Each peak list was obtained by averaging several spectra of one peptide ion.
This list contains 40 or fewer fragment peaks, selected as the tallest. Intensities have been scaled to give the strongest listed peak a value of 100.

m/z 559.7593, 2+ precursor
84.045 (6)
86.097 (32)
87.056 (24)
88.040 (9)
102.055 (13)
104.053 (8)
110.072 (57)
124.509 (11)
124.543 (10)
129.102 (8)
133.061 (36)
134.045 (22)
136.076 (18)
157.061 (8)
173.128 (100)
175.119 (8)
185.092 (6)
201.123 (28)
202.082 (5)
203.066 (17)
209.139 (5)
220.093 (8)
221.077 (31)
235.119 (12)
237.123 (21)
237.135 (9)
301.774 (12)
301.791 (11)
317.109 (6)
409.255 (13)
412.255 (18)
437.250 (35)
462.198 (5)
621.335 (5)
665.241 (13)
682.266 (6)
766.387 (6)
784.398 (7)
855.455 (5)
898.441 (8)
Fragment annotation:
86.097	imm(L/I)
87.056	imm(N)
110.072	imm(H)
134.045	y1
136.076	imm(Y)
173.128	a2
185.092	internal PS
201.123	b2
202.082	internal NS
203.066	y2-H2O
209.139	internal VH-CO
221.077	y2
235.119	internal HP
237.135	internal VH
317.109	y3-H2O
409.255	a4
437.250	b4
462.198	internal PSYN
621.335	b6
665.241	y6-NH3
682.266	y6
766.387	b7-H2O
784.398	b7
898.441	b8
Proposed sequence: SIVHPSYNSN[+0.9840] (0.50); SIVHPSYN[+0.9840]SN (0.45)
The fragments leave the site open.

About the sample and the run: The sample derives from Escherichia coli. Acquired with HCD fragmentation.